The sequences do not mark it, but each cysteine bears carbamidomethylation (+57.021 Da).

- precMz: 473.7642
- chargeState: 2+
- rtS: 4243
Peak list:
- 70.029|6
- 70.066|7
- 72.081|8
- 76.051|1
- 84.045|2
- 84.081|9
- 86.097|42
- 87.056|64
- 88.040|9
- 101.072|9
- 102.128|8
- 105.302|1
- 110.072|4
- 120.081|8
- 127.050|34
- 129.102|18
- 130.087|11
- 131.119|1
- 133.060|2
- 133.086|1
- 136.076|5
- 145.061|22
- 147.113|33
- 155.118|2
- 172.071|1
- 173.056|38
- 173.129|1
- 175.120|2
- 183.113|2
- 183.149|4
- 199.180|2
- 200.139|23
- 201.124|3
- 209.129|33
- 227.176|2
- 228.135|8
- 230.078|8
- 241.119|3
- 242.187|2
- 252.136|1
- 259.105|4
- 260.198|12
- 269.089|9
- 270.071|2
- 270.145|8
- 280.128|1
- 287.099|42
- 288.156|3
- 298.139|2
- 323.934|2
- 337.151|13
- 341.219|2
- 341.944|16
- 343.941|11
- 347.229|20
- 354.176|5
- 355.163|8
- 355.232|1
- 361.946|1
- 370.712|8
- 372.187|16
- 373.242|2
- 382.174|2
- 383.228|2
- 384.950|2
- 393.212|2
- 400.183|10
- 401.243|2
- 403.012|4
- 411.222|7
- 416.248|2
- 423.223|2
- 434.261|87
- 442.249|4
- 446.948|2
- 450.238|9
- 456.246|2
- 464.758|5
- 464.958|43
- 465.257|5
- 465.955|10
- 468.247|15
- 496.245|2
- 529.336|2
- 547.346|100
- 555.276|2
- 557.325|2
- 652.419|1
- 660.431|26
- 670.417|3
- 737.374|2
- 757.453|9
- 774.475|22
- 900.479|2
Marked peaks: {"Imm-K-NH3": 84.081, "Imm-L/I": 86.097, "Imm-N": 87.056, "Imm-D": 88.040, "y1-H2O+": 129.102, "y1-NH3+": 130.087, "a2+": 145.061, "y1+": 147.113, "b2+": 173.056, "int LS-CO": 173.129, "int LS-H2O": 183.113, "int LL-CO": 199.180, "int NL-CO": 200.139, "int LS": 201.124, "int LL": 227.176, "int NL": 228.135, "int DN": 230.078, "y2-H2O+": 242.187, "a3+": 259.105, "y2+": 260.198, "b3-H2O+": 269.089, "b3-NH3+": 270.071, "int LSS-H2O": 270.145, "b3+": 287.099, "int LSS": 288.156, "int NLL": 341.219, "y3+": 347.229, "a4+": 372.187, "b4-H2O+": 382.174, "b4+": 400.183, "int LLSS": 401.243, "y4-H2O+": 416.248, "y4+": 434.261, "int DNLL": 456.246, "p-H2O++": 464.758, "p-NH3++": 465.257, "b5-NH3+": 496.245, "y5-H2O+": 529.336, "y5+": 547.346, "y6+": 660.431, "y7-NH3+": 757.453, "y7+": 774.475}
Candidate: GDNLLSSLK 99%
Modifications: none
Chemical formula: C40H71N11O15
Calculated monoisotopic mass: 945.5131 Da
Mass error: +0.8 ppm
Organism: Ixodes scapularis
Precursor neutral mass: 945.514 Da
Stretches of unproven order: G1-D2

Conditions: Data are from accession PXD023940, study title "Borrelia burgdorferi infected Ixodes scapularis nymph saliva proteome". Saliva collected into 2% pilocarpine-PBS; about 2 µg protein digested in-solution with trypsin in 2 M urea, reduced with TCEP, alkylated with iodoacetamide; nanoflow LC-MS/MS on a Q Exactive; spectral counting (NSAF). Sample details: organism: Ixodes scapularis; material: saliva. Proteolysis: trypsin. Acquisition was done on Q Exactive.